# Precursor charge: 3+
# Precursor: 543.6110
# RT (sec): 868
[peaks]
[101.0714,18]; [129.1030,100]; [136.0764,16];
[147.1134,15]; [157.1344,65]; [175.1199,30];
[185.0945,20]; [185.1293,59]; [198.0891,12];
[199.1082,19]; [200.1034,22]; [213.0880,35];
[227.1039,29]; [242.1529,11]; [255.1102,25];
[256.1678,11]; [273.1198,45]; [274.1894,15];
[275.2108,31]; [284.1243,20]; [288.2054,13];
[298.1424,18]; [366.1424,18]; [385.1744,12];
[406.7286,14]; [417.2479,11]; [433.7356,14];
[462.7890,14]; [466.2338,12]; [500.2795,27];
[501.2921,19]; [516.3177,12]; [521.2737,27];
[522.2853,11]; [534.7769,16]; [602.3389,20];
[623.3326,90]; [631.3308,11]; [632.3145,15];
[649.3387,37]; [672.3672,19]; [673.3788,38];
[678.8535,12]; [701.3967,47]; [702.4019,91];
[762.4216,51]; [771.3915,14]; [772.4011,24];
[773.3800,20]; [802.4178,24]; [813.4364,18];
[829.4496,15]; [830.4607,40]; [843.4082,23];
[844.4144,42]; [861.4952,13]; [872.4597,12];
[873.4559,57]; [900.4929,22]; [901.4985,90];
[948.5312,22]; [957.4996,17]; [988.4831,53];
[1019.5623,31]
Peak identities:
mz,ion
147.11,y1 +K
275.21,y2 +K
521.27,y4 +MD
649.34,y5 +Q
762.42,y6 +L
861.50,y7 +V
948.53,y8 +S
1019.56,y9 +A
623.33,y11²⁺ +PE
678.85,y12²⁺ +Q(-17.03)
273.12,b3 +ANS
129.10,y1-H2O
631.33,y5-H2O
632.31,y5-NH3
255.11,b3-H2O
366.14,b4-H2O
298.14,int. PEA
385.17,int. PEAS
101.07,imm Q
Sequences that fit:
1. ANSQ(-17.03)PEASVLQMDKK [0.90]
Formula: C68H113N19O25S
Calculated mass: 1627.7876 Da
Mass error: +14.5 ppm
Intensity explained: 33%
Bonds covered: 10 of 14
Protein: Sulfite reductase (NADPH) (DEACI_1836, A0A8S0VWS6)
Organism: Acididesulfobacillus acetoxydans
Order not shown by the fragments: A1-S3, P5-E6, M12-D13

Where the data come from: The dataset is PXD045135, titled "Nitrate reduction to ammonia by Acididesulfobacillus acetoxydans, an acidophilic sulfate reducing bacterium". The sample was taken from Acididesulfobacillus acetoxydans. Experimental condition: strain: DSM 29876; material: cells; medium: anoxic basal medium with glycerol and yeast extract; time: mid-exponential phase; treatment: nitrate as electron acceptor (20 mM nitrate). Protease for the digest: trypsin. Fragmentation was carried out by HCD, with Orbitrap Exploris 480 as the instrument.